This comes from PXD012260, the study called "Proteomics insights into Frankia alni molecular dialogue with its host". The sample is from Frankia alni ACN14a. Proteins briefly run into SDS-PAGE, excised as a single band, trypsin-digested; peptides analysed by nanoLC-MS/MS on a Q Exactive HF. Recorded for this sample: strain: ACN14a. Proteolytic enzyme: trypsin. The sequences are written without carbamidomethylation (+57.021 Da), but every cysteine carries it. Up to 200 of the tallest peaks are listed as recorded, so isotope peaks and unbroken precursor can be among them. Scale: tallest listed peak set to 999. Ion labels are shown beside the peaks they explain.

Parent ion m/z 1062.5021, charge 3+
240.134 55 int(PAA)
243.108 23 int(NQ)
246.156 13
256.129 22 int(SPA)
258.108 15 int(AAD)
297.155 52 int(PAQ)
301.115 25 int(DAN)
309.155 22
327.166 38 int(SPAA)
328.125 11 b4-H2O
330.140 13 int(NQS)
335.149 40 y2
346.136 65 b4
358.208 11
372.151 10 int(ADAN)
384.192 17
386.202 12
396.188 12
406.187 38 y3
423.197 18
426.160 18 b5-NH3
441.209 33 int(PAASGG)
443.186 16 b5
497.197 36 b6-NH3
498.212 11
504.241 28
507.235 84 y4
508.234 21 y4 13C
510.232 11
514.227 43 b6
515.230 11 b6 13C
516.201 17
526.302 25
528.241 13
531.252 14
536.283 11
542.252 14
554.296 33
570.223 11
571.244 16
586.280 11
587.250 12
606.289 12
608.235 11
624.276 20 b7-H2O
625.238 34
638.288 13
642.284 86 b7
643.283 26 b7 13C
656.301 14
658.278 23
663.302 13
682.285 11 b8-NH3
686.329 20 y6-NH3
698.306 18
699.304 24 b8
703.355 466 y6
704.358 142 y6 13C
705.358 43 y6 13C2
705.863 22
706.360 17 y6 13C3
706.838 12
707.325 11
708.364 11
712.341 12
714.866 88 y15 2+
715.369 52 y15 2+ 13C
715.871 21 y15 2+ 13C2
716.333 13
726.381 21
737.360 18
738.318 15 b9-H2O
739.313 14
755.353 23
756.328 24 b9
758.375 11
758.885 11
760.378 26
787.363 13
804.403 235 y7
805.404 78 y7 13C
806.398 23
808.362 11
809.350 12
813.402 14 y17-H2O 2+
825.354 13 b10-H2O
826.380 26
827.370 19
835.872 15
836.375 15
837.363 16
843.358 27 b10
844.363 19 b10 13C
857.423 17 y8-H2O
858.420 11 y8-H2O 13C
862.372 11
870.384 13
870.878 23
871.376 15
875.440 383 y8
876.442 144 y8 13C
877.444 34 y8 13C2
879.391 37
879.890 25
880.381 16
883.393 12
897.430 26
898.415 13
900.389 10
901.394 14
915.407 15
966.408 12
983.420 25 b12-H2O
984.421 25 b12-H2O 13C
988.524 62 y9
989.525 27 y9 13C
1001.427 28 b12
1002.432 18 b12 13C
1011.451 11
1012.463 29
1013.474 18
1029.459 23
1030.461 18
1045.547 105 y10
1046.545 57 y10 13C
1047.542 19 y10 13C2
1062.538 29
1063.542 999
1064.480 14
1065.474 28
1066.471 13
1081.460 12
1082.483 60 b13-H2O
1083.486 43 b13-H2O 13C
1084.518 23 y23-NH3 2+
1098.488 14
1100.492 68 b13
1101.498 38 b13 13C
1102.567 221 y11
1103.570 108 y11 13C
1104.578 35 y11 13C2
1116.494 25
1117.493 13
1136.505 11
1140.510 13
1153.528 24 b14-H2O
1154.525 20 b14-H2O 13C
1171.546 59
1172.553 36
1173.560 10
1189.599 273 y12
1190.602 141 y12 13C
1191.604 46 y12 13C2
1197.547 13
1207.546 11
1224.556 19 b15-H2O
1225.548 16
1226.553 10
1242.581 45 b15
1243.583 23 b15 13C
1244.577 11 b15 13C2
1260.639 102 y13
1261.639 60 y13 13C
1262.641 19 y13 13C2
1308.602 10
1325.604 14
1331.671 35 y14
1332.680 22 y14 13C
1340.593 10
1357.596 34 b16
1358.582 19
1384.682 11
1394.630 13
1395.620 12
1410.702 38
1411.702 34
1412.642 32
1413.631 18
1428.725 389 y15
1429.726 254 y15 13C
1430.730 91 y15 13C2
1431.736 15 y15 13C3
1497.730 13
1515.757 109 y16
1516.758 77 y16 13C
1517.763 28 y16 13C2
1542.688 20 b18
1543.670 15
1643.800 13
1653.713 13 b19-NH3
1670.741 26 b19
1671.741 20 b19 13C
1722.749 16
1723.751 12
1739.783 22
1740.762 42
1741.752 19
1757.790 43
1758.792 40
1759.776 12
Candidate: SSGNPAQGGSGTVAADANQSPAASGGIATPVTACR - firm, 99%
Modifications: only the fixed ones
Molecular formula: C127H209N43O51S
Precursor mass error: +1.3 ppm
Share of listed intensity explained: 65%
Bonds covered: 26 of 34
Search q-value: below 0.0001
Source protein: NDP-hexose 3-C-methyltransferase protein (FRAAL6253, Q0RCE9)
Residues: 2-36
Organism: Frankia alni
Measured neutral mass: 3184.484 Da
Stretches of unproven order: S1-N4, G11-T12, A17-N18, P30-V31, C34-R35